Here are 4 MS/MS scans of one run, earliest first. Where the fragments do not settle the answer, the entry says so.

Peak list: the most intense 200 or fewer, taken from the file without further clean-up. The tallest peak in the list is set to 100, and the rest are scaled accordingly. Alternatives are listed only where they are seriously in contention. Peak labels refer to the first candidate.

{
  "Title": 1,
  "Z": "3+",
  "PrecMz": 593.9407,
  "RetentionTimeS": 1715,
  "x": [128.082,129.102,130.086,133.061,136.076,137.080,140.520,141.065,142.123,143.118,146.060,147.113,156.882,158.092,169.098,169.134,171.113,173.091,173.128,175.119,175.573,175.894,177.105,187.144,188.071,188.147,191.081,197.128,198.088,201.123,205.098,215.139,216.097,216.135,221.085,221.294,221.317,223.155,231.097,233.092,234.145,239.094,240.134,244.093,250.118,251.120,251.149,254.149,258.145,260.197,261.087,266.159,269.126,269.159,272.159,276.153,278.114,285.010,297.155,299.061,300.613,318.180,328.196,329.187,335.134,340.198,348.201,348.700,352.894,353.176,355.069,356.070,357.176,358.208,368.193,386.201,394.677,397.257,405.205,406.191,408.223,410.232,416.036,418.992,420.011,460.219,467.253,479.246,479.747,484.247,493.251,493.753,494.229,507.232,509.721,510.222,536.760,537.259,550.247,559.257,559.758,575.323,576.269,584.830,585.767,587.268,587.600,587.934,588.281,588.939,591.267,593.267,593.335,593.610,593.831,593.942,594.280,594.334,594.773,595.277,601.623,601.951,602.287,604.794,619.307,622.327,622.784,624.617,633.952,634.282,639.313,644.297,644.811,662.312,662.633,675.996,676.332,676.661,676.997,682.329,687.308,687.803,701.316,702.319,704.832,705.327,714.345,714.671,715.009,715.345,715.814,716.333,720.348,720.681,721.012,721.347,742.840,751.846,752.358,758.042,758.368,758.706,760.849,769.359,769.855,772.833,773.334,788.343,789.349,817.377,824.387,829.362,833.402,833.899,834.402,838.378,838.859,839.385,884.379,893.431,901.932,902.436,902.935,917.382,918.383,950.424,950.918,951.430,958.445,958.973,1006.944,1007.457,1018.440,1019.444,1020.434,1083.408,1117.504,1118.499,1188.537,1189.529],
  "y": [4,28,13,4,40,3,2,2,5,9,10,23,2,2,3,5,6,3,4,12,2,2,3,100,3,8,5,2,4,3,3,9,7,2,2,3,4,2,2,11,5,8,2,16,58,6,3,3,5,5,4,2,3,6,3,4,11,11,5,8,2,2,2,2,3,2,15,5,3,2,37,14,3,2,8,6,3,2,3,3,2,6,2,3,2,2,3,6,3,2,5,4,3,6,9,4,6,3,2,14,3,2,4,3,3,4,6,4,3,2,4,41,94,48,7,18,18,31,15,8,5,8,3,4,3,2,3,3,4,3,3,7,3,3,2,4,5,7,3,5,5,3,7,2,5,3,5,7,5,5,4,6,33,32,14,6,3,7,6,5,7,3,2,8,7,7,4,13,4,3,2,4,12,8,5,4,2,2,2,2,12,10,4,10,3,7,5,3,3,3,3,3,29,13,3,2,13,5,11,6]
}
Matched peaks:
147.113  y1+
234.145  y2+
405.205  y4+
591.267  y6+
1083.408  y10+
348.201  b6++
479.246  b8++
536.760  b9++
622.784  b11++
687.308  b12++
715.814  b13++
772.833  b14++
129.102  y1-H2O+
130.086  y1-NH3+
216.135  y2-H2O+
585.767  b10-NH3++
587.268  parent-H2O+++
587.600  parent-NH3+++
593.267  parent+++
348.700  b6++ isotope
479.747  b8++ isotope
537.259  b9++ isotope
587.934  parent-NH3+++ isotope
773.334  b14++ isotope
Putative peptide: RRPGLDFDDDGEGNSK via the M+2 peak
Chance of being right: 85%
Close rivals: other (15%)
Monoisotopic mass: 1776.8027 Da

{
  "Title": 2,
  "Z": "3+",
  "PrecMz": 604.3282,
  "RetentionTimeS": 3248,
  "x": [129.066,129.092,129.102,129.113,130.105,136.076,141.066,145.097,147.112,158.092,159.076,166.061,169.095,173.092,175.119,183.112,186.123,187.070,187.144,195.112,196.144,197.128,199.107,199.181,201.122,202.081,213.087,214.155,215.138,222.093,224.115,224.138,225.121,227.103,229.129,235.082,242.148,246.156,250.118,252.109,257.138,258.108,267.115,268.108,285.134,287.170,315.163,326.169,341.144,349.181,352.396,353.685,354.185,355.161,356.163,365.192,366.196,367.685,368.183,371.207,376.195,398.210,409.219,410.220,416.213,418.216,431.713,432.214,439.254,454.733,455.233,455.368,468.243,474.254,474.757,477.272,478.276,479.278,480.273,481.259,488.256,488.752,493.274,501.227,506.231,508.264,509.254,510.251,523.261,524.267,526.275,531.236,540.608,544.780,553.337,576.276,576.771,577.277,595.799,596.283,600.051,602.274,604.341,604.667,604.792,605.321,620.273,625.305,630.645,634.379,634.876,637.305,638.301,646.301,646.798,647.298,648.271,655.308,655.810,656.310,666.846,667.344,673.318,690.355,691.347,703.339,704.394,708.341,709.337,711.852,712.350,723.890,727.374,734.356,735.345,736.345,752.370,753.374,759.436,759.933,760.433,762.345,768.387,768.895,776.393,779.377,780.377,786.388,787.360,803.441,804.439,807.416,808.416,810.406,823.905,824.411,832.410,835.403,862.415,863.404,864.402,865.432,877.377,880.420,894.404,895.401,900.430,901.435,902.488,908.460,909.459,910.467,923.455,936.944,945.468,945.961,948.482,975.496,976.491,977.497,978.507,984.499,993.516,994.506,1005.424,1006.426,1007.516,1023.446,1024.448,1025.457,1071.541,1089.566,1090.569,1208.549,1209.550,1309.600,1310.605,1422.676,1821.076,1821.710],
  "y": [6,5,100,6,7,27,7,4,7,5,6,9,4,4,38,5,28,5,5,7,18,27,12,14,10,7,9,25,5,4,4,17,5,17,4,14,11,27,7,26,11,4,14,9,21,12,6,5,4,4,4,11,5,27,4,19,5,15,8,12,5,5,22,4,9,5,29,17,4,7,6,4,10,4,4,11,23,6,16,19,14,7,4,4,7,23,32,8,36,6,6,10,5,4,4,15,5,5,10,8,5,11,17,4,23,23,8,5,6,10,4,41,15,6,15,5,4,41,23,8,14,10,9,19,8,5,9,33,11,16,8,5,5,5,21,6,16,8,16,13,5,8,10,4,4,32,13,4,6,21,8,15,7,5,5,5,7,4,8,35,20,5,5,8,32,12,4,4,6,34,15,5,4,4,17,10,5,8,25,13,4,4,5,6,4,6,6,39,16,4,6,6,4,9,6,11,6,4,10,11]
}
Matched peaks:
147.112  y1+
477.272  y4+
704.394  y6+
807.416  y7+
908.460  y8+
454.733  y8++
1007.516  y9+
666.846  y12++
252.109  b2+
365.192  b3+
478.276  b4+
690.355  b6+
803.441  b7+
129.102  y1-H2O+
235.082  b2-NH3+
673.318  b6-NH3+
493.274  b9-H2O++
544.780  b10-H2O++
823.905  b15-NH3++
224.115  a2+
129.113  Imm-R
130.105  y1-H2O+ isotope
366.196  b3+ isotope
455.233  y8++ isotope
479.278  b4+ isotope
667.344  y12++ isotope
804.439  b7+ isotope
808.416  y7+ isotope
824.411  b15-NH3++ isotope
909.459  y8+ isotope
910.467  y8+ 2nd isotope
Putative peptide: NHLLPDIVTCVQSSRK via the M+1 peak
Chance of being right: 90%
Monoisotopic mass: 1808.9567 Da

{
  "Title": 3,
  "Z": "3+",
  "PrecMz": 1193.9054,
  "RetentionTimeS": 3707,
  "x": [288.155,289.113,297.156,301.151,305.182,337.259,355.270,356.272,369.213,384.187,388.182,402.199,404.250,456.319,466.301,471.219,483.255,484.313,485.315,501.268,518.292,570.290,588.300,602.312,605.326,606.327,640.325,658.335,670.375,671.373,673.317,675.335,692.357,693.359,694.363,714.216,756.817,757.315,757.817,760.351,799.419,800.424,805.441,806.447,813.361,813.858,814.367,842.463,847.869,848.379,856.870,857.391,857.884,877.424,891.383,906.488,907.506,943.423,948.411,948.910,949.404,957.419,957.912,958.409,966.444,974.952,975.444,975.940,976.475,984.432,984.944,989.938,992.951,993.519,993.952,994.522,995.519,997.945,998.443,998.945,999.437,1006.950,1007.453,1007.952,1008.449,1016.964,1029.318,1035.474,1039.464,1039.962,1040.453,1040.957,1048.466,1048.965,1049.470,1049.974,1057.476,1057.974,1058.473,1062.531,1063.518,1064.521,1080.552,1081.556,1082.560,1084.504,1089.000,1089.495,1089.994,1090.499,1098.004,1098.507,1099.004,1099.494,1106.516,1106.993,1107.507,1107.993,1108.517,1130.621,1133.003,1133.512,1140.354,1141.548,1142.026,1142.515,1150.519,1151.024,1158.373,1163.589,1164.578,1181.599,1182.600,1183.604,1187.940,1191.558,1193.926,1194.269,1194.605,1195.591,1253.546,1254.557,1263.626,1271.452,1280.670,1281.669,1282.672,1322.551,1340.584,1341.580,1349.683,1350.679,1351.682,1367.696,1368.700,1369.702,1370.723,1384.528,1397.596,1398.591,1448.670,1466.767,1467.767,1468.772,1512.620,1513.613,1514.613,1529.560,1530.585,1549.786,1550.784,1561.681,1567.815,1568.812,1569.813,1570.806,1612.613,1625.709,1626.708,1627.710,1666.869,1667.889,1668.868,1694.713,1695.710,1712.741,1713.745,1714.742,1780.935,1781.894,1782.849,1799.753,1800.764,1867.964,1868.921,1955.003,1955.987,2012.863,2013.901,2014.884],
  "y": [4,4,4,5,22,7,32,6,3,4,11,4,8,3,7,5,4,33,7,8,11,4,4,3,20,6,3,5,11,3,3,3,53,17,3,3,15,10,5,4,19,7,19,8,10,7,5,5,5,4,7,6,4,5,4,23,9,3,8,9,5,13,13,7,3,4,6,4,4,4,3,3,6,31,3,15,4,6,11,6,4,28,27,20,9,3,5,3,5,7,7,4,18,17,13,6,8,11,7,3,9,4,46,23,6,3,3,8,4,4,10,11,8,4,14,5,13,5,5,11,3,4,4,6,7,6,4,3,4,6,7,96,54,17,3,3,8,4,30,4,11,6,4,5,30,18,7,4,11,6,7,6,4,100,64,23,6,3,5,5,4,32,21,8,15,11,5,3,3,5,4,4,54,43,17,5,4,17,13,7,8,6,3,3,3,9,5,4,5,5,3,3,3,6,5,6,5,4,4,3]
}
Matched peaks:
305.182  y3+
404.250  y4+
518.292  y5+
605.326  y6+
692.357  y7+
805.441  y8+
906.488  y9+
993.519  y10+
1080.552  y11+
1181.599  y12+
1280.670  y13+
1367.696  y14+
1466.767  y15+
1567.815  y16+
1666.869  y17+
1780.935  y18+
1867.964  y19+
1955.003  y20+
355.270  b3+
484.313  b4+
670.375  b6+
799.419  b7+
1106.516  b9+
1253.546  b10+
1340.584  b11+
1397.596  b12+
1512.620  b13+
756.817  b13++
1625.709  b14+
813.361  b14++
1712.741  b15+
856.870  b15++
957.419  b17++
1006.950  b18++
1057.476  b19++
1106.993  b20++
1150.519  b21++
288.155  y3-NH3+
501.268  y5-NH3+
588.300  y6-NH3+
675.335  y7-NH3+
1062.531  y11-H2O+
1063.518  y11-NH3+
1163.589  y12-H2O+
1164.578  y12-NH3+
1349.683  y14-H2O+
337.259  b3-H2O+
466.301  b4-H2O+
1089.495  b9-NH3+
847.869  b15-H2O++
891.383  b16-H2O++
948.411  b17-H2O++
997.945  b18-H2O++
998.443  b18-NH3++
1048.466  b19-H2O++
1098.004  b20-H2O++
456.319  a4+
289.113  internal-SSN
301.151  internal-SNV
388.182  internal-SSNV
402.199  internal-LSSN
356.272  b3+ isotope
485.315  b4+ isotope
606.327  y6+ isotope
671.373  b6+ isotope
693.359  y7+ isotope
694.363  y7+ 2nd isotope
757.315  b13++ isotope
757.817  b13++ 2nd isotope
800.424  b7+ isotope
806.447  y8+ isotope
813.858  b14++ isotope
814.367  b14++ 2nd isotope
948.910  b17-H2O++ isotope
949.404  b17-H2O++ 2nd isotope
957.912  b17++ isotope
958.409  b17++ 2nd isotope
994.522  y10+ isotope
995.519  y10+ 2nd isotope
998.945  b18-NH3++ isotope
1007.453  b18++ isotope
1007.952  b18++ 2nd isotope
1008.449  b18++ 3rd isotope
1048.965  b19-H2O++ isotope
1049.470  b19-H2O++ 2nd isotope
1049.974  b19-H2O++ 3rd isotope
1057.974  b19++ isotope
1058.473  b19++ 2nd isotope
1064.521  y11-NH3+ isotope
1081.556  y11+ isotope
1082.560  y11+ 2nd isotope
1090.499  b9-NH3+ isotope
1098.507  b20-H2O++ isotope
1099.004  b20-H2O++ 2nd isotope
1151.024  b21++ isotope
1182.600  y12+ isotope
1183.604  y12+ 2nd isotope
1254.557  b10+ isotope
1281.669  y13+ isotope
1282.672  y13+ 2nd isotope
1341.580  b11+ isotope
1350.679  y14-H2O+ isotope
1351.682  y14-H2O+ 2nd isotope
1368.700  y14+ isotope
1369.702  y14+ 2nd isotope
1398.591  b12+ isotope
1467.767  y15+ isotope
1468.772  y15+ 2nd isotope
1513.613  b13+ isotope
1514.613  b13+ 2nd isotope
1568.812  y16+ isotope
1569.813  y16+ 2nd isotope
1570.806  y16+ 3rd isotope
1626.708  b14+ isotope
1627.710  b14+ 2nd isotope
1713.745  b15+ isotope
1714.742  b15+ 2nd isotope
Putative peptide: KLLEGEEC(triox)RM(ox)SGDLSSNVTVSVTSSTISSNVASK
Chance of being right: 85%
Close rivals: other (15%)
Monoisotopic mass: 3578.6928 Da

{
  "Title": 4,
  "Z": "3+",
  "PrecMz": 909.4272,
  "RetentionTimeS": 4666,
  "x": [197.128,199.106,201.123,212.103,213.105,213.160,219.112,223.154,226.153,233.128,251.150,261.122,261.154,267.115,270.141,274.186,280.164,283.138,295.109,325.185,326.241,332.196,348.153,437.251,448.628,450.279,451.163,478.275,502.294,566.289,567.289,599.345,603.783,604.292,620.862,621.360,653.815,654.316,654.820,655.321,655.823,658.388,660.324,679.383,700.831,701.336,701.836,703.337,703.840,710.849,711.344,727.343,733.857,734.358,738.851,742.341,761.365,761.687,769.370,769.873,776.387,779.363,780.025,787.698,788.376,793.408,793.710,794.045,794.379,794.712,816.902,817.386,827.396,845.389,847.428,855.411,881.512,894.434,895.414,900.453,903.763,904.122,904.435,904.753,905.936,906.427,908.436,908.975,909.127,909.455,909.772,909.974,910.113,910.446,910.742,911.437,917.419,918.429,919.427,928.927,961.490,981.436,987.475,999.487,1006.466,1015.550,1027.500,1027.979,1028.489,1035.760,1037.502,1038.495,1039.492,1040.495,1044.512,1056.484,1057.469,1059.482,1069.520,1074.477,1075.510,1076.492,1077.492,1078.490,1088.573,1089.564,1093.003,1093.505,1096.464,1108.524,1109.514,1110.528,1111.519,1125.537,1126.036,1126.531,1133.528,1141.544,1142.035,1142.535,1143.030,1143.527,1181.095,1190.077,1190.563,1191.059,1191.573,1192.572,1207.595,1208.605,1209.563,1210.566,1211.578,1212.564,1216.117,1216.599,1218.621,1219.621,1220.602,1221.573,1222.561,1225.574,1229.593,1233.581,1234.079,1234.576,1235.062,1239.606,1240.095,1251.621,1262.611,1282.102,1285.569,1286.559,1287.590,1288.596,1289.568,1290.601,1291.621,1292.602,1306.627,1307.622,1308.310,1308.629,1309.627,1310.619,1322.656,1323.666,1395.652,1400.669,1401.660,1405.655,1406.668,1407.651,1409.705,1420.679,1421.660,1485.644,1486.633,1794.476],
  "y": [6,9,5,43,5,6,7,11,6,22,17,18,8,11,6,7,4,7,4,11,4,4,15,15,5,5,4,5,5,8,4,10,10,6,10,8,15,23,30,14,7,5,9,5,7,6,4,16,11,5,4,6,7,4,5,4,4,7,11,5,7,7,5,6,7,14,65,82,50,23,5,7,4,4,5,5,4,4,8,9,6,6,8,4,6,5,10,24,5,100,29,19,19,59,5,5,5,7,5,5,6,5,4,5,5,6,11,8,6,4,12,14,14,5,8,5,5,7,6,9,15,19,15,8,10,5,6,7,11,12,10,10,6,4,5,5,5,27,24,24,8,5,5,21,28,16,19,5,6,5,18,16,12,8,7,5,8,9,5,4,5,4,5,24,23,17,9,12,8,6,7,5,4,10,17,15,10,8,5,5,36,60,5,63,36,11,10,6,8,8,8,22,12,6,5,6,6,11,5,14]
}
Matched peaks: no ion series assigned
Putative peptide: no reliable match

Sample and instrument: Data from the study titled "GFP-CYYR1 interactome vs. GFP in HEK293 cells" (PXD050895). This sample is of Homo sapiens origin. The study asks which proteins interact with the previously uncharacterised protein CYYR1. HEK293 cells were transfected with GFP-CYYR1 or GFP alone, and lysates were purified on GFP-Trap resin and compared by label-free quantitative proteomics, with five biological replicates per condition. GFP-Trap pull-down from transfected HEK293 lysates, on-bead trypsin/LysC digestion, C18 StageTip desalting; nanoLC (50 cm C18, 91 min gradient) on Q Exactive HF-X, data-dependent top-20 HCD, label-free quantification. Recorded for this sample: strain: HEK293; material: cell lysate; extract: GFP-Trap affinity pull-down. Protease for the digest: trypsin. Mass spectrometer: Q Exactive HF-X. Fragmentation method: HCD.